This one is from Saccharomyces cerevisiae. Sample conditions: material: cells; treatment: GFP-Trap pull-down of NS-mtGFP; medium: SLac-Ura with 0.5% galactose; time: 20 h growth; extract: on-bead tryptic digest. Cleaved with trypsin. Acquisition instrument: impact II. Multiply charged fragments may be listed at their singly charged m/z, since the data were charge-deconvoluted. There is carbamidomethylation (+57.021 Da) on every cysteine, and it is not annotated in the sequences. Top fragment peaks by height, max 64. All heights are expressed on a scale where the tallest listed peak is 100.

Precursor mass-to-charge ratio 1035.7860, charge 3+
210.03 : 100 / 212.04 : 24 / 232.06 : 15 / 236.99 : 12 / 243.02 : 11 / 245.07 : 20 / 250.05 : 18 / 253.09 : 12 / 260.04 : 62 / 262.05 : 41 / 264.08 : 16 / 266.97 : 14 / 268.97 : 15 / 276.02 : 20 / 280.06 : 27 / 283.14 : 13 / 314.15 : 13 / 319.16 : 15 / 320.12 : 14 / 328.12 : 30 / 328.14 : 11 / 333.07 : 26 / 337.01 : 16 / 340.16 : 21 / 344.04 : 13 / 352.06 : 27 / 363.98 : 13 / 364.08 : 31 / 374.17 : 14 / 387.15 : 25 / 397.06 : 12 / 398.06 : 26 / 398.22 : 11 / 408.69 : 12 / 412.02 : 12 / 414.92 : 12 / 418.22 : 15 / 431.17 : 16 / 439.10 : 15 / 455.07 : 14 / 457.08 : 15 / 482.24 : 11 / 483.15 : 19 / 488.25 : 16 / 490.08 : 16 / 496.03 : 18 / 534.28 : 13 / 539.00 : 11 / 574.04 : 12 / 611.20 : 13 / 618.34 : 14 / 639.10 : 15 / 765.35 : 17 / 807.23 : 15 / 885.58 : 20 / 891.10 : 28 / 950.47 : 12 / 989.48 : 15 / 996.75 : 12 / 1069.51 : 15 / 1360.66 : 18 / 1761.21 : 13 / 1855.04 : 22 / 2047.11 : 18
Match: M[Oxidation]YDNESNEQFDQDLDDQTLAVSIVGDK
Match probability: 60%
Neutral mass: 3104.336 Da
Assignments:
418.22 y4
319.16 y3
618.34 y6